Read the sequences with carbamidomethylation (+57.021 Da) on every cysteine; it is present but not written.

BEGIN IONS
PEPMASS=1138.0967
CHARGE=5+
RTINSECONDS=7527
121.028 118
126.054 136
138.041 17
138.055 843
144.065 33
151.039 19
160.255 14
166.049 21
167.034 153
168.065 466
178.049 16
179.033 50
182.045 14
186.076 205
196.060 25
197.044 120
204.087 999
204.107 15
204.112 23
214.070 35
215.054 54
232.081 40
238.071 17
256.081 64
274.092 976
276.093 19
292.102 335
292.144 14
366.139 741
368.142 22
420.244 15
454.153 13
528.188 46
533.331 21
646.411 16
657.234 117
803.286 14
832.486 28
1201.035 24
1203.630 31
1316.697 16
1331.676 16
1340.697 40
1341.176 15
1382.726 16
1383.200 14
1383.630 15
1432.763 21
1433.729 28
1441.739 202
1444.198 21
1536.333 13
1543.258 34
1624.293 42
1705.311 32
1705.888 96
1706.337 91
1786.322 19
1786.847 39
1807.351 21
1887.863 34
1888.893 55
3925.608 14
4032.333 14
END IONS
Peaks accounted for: 138.06 [HexNAc fragment oxonium], 144.07 [HexNAc fragment oxonium], 168.07 [HexNAc-2H2O oxonium], 186.08 [HexNAc-H2O oxonium], 204.09 [HexNAc oxonium], 274.09 [NeuAc-H2O oxonium], 292.10 [NeuAc oxonium], 366.14 [HexHexNAc oxonium], 420.24 [y(4)], 528.19 [Hex2HexNAc oxonium], 533.33 [y(5)], 646.41 [y(6)], 657.23 [HexHexNAcNeuAc oxonium], 832.49 [y(7)], 1203.63 [y(10)], 1316.70 [y(11)], 1441.74 [Y1^2], 1543.26 [Y2^2], 1624.29 [Y3^2], 1705.31 [Y4^2]
Sequence: MVSHHN[Glycan:HexNAc5Hex6Fuc1NeuAc3]LTTGATLINEQWLLTTAK
Confidence: 90%
Chemical formula: C233H377N41O119S
Calculated monoisotopic mass: 5685.4430 Da
Mass error: +0.7 ppm
Observed mass: 5685.447 Da

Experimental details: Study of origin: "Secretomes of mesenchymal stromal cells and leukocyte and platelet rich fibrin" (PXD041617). Sample source (organism): Homo sapiens. Conditions of this sample: material: L-PRF conditioned medium; extract: conditioned medium, 3 kDa ultrafiltration. The protease here was trypsin. Instrument = LTQ Orbitrap Elite; fragmentation = HCD.